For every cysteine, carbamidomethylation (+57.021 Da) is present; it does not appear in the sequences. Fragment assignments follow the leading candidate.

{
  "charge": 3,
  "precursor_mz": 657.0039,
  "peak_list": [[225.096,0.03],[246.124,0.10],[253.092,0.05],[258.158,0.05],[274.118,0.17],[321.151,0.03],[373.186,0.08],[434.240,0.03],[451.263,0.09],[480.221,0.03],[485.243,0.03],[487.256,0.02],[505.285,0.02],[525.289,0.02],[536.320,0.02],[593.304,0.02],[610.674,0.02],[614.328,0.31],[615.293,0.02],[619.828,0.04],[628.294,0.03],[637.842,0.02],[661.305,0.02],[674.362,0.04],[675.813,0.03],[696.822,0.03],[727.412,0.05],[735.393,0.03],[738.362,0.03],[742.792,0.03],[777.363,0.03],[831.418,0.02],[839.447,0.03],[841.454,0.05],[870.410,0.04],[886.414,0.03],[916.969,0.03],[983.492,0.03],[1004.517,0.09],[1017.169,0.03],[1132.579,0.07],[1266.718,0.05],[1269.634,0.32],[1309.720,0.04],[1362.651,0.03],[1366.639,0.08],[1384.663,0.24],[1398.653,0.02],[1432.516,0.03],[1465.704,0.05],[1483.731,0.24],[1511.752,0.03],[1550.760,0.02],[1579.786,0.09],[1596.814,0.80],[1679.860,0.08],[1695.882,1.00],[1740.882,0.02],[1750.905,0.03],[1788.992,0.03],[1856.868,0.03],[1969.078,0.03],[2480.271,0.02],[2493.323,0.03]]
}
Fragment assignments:
y3 +LYR 451.263
y4 +Y 614.328
y5 +I 727.412
y6 +N 841.454
y7 +Y 1004.517
y8 +Q 1132.579
y9 +H 1269.634
y10 +D 1384.663
y11 +V 1483.731
y12 +L 1596.814
y13 +V 1695.882
b2 +SW 274.118
b3 +V 373.186
y3-NH3 434.240
y10-H2O 1366.639
y12-NH3 1579.786
y13-H2O 2+ 839.447
a2 246.124
int(DH-CO) 225.096
int(DH) 253.092
int(VDHQ) 480.221
Assignment: SWVLVDHQYNIYLYR [almost certain, 99%]
Formula: C94H133N23O24; Monoisotopic mass: 1967.9894 Da; Precursor mass error: +0.2 ppm; Share of listed intensity explained: 75%; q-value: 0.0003; From protein: Tubulin--tyrosine ligase (Ttl, P38585); Measured neutral mass: 1967.990 Da

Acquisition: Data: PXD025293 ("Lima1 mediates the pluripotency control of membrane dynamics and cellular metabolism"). Species sampled: Mus musculus. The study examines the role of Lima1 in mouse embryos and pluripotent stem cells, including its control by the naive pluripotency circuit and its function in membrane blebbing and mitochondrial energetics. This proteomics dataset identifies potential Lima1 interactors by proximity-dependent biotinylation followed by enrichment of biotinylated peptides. Conditions of this sample: treatment: proximity-dependent biotinylation of Lima1 interactors; extract: anti-biotin antibody enrichment of biotinylated peptides. Enzymatic digestion was performed using trypsin. Measured on timsTOF Pro. Fragment m/z values are singly charged equivalents where a charge could be assigned, and as recorded otherwise.